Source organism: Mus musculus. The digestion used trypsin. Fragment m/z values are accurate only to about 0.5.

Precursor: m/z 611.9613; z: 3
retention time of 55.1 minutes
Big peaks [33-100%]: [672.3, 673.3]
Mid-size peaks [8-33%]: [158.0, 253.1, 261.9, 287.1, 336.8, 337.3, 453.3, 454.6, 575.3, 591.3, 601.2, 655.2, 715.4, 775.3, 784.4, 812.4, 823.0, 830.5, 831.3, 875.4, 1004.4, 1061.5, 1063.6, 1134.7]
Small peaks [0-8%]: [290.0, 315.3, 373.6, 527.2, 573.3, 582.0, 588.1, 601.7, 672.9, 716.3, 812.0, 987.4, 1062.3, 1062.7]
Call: LRMSINC[Carbamidomethyl]EGTPGQQSR (0.99)
Mods: carbamidomethylation on C7; Formula: C72H124N26O26S2; Precursor error: -0.0 ppm; Explained intensity: 56%; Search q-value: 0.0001; Organism: Mus musculus; Residues whose order the peaks leave open: L1-I5, G12-Q14, S15-R16
Ion assignments: 672.3 (y6), 336.8 (y6++), 715.4 (b6), 601.2 (b5), 875.4 (b7), 830.5 (b15++ or y8), 253.1 (b2-NH3), 1061.5 (b9), 575.3 (y5), 812.4 (y8-H2O), 1004.4 (b8), 261.9 (y2), 655.2 (y6-NH3), 158.0 (y1-NH3), 987.4 (b8-NH3), 716.3 (b6 iso1), 582.0 (b10++)